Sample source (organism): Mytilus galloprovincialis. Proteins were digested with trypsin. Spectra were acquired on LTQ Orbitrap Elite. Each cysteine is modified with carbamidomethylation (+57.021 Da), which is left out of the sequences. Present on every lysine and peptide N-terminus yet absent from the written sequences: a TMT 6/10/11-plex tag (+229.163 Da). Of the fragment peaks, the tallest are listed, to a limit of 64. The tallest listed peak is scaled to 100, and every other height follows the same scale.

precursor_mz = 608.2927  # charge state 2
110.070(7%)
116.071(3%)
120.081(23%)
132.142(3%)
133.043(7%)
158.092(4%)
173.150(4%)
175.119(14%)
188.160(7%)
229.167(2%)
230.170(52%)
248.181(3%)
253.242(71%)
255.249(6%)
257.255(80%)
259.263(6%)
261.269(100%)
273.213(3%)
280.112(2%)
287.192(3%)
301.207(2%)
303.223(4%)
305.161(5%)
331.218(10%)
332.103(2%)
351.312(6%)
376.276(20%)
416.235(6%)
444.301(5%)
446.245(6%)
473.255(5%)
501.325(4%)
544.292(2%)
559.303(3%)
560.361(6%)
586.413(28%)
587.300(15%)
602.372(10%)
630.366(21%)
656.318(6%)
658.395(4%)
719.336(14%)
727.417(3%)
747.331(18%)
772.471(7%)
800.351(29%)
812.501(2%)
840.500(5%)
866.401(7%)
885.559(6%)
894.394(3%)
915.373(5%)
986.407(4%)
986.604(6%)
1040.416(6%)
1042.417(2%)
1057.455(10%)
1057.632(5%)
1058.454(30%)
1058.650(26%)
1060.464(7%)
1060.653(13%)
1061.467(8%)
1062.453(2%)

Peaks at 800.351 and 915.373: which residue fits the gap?
They sit 115.022 apart, and that matches aspartate (D) (residue mass 115.027).

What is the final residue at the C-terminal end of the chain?
That is arginine (R).

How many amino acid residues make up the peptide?
A total of 8 residues.

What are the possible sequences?
ADGNCFFR
Confidence in the match: 0.99

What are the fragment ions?
120.081: imm. F, 133.043: imm. C(cam), 158.092: y1-NH3, 175.119: y1, 230.170: intact tag, 273.213: a1, 301.207: b1, 305.161: y2-NH3, 416.235: b2, 473.255: b3, 559.303: a4, 587.300: b4, 719.336: a5, 747.331: b5, 800.351: y6, 866.401: a6, 894.394: b6, 915.373: y7